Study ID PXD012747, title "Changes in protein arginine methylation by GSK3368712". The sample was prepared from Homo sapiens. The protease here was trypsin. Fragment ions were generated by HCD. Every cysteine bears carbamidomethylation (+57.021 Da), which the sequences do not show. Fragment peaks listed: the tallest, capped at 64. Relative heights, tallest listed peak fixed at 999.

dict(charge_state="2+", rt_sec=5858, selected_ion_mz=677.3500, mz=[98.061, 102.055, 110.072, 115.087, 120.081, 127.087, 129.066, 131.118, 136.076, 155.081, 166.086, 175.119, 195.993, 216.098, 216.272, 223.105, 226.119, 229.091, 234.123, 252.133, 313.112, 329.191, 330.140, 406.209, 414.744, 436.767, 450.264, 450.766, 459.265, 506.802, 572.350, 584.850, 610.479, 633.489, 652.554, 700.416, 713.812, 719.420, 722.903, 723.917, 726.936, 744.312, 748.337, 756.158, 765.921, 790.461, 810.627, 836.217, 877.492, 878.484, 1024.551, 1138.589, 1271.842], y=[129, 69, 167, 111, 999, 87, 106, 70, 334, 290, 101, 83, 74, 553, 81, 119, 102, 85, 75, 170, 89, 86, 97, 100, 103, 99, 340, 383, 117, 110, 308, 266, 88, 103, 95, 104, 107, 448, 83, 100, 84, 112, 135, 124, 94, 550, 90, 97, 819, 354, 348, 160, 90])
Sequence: TNNFSAFLANVR
Confidence in the match: very high, 99%
Modified residues: none
Error: +1.3 ppm
Share of listed intensity explained: 46%
Residues whose order the peaks leave open: T1-N2, A9-V11
Labelled peaks: imm(F) (120.081) | y1 (175.119) | b2 (216.098) | int. NN (229.091) | b3-NH3 (313.112) | b3 (330.140) | y4 (459.265) | y5 (572.350) | y6 (719.420) | y7 (790.461) | y8 (877.492) | y9 (1024.551) | y10 (1138.589)